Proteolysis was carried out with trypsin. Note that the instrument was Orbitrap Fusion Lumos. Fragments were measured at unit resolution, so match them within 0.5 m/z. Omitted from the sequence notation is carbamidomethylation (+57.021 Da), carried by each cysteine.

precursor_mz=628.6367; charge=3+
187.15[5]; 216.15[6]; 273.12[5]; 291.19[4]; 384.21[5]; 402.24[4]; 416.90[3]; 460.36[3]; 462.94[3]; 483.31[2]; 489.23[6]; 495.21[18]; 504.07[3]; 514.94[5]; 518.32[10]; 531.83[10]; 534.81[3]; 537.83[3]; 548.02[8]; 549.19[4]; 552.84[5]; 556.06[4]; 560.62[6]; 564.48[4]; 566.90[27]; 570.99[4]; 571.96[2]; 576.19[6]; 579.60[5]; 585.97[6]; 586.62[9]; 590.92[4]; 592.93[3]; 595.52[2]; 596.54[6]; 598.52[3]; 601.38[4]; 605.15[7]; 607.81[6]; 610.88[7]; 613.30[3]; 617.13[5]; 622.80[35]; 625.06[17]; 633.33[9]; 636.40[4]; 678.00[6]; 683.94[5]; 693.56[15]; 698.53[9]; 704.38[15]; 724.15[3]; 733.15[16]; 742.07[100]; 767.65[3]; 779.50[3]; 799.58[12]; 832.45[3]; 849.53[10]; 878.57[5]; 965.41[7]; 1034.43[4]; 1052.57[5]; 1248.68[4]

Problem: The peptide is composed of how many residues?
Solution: The peptide is 19 residues long.

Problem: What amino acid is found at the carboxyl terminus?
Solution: That is lysine (K).

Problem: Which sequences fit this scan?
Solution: ADSQPHGGQSSKADGSRAK [99%]

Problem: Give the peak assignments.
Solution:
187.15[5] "b2"; 216.15[6] "?"; 273.12[5] "?"; 291.19[4] "?"; 384.21[5] "b4-H2O"; 402.24[4] "b4"; 416.90[3] "?"; 460.36[3] "y9^2"; 462.94[3] "?"; 483.31[2] "b10^2"; 489.23[6] "?"; 495.21[18] "?"; 504.07[3] "?"; 514.94[5] "?"; 518.32[10] "y5"; 531.83[10] "y16-H2O^3"; 534.81[3] "?"; 537.83[3] "?"; 548.02[8] "?"; 549.19[4] "?"; 552.84[5] "?"; 556.06[4] "?"; 560.62[6] "?"; 564.48[4] "?"; 566.90[27] "y17^3"; 570.99[4] "?"; 571.96[2] "?"; 576.19[6] "?"; 579.60[5] "?"; 585.97[6] "?"; 586.62[9] "?"; 590.92[4] "b12^2"; 592.93[3] "?"; 595.52[2] "?"; 596.54[6] "y12^2"; 598.52[3] "?"; 601.38[4] "?"; 605.15[7] "?"; 607.81[6] "?"; 610.88[7] "?"; 613.30[3] "?"; 617.13[5] "?"; 622.80[35] "p-H2O^3"; 625.06[17] "y13^2"; 633.33[9] "y6"; 636.40[4] "b6"; 678.00[6] "?"; 683.94[5] "b14^2"; 693.56[15] "y14^2"; 698.53[9] "?"; 704.38[15] "y7"; 724.15[3] "?"; 733.15[16] "y15-H2O^2 or b8-NH3"; 742.07[100] "y15^2"; 767.65[3] "?"; 779.50[3] "?"; 799.58[12] "?"; 832.45[3] "y8"; 849.53[10] "y17^2"; 878.57[5] "?"; 965.41[7] "b10"; 1034.43[4] "b11-H2O"; 1052.57[5] "b11"; 1248.68[4] "y13"

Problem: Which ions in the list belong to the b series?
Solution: b2, b4, b6, b10, b11, b12 and b14.

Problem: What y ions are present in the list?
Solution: y5, y6, y7, y8, y9, y12, y13, y14, y15 and y17.

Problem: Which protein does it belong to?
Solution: Calcineurin-binding protein cabin-1 isoform X1 (CABIN1, A0ABM5F2R0), residues 2099 to 2117.